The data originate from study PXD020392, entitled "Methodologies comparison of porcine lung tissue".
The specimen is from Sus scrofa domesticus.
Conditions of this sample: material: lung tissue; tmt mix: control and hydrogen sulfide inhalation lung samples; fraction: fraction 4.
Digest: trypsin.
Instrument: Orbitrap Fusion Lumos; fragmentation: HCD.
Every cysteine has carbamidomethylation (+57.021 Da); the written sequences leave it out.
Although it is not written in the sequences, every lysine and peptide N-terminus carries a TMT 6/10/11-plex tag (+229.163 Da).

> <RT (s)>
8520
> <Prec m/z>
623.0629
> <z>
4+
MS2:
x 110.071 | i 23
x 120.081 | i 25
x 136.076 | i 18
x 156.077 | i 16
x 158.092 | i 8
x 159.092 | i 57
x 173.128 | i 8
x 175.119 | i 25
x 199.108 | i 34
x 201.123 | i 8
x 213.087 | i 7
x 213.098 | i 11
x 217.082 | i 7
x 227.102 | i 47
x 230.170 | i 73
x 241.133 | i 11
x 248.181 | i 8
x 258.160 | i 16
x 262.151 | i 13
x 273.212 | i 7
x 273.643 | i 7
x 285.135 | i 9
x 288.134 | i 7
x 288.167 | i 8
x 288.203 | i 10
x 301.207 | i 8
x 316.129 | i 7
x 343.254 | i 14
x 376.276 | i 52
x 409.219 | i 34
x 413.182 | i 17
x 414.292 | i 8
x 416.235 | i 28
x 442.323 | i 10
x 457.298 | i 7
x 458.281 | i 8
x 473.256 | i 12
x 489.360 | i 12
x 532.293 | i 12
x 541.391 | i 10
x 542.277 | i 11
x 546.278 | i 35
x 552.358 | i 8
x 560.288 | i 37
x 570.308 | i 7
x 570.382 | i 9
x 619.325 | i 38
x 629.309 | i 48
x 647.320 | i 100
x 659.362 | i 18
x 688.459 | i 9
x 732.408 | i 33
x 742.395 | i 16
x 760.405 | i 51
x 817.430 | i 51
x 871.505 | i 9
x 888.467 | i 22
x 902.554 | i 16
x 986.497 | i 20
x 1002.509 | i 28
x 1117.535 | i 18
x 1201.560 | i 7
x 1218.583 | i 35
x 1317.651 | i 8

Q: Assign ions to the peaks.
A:
175.119: y1
262.151: y2
409.219: y3
546.278: y4
273.643: y4(2+)
659.362: y5
817.430: y7
888.467: y8
1002.509: y9
1117.535: y10
1218.583: y11
1317.651: y12
301.207: b1
416.235: b2
473.256: b3
560.288: b4
647.320: b5
760.405: b6
986.497: b8
158.092: y1-NH3
1201.560: y11-NH3
542.277: b4-H2O
629.309: b5-H2O
742.395: b6-H2O
273.212: a1
532.293: a4
619.325: a5
732.408: a6
173.128: SL-CO internal
199.108: PE-CO internal
201.123: SL internal
217.082: TD internal
227.102: PE internal
285.135: HF internal
288.134: EW-CO internal
316.129: EW internal
413.182: PEW internal
110.071: immonium H
120.081: immonium F
159.092: immonium W
230.170: tag ion

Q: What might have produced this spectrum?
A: ADGSSLPEWVTDNAGTLHFSR
Certainty: 98%

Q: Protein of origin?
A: Inactive tyrosine-protein kinase 7 (PTK7, F1RRN0), residues 564 to 584; it is shared, with other genes numbering 5.

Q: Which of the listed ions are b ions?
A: b1, b2, b3, b4, b5, b6 and b8.